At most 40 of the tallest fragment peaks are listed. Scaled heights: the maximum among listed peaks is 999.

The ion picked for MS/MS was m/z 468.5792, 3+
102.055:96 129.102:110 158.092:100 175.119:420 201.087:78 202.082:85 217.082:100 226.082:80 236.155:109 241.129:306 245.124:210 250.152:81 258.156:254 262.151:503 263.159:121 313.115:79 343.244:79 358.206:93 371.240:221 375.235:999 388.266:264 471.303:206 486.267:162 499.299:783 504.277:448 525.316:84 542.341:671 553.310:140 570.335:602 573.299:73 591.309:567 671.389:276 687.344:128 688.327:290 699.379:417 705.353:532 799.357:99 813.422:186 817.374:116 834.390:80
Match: TRLQAENSELSR [secure]
Calculated monoisotopic mass: 1402.7165 Da
Mass error: -0.5 ppm
Intensity explained: 88%
Bond coverage: 10 of 11
Precursor neutral mass: 1402.716 Da
Residues the ladder does not order: T1-R2
Marked peaks: 102.055 [Imm-E] | 158.092 [y1-17] | 175.119 [y1] | 201.087 [AE internal] | 202.082 [NS internal] | 217.082 [SE internal] | 241.129 [b2-17] | 245.124 [y2-17] | 250.152 [b4(2+)] | 258.156 [b2] | 262.151 [y2] | 343.244 [a3] | 358.206 [y3-17] | 371.240 [b3] | 375.235 [y3] | 471.303 [a4] | 486.267 [y4-18] | 499.299 [b4] | 504.277 [y4] | 542.341 [a5] | 553.310 [b5-17] | 570.335 [b5] | 573.299 [y5-18] | 591.309 [y5] | 687.344 [y6-18] | 688.327 [y6-17] | 699.379 [b6] | 705.353 [y6] | 813.422 [b7] | 817.374 [y7-17] | 834.390 [y7]

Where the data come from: Ions fragmented via HCD. Source: synthetic peptides.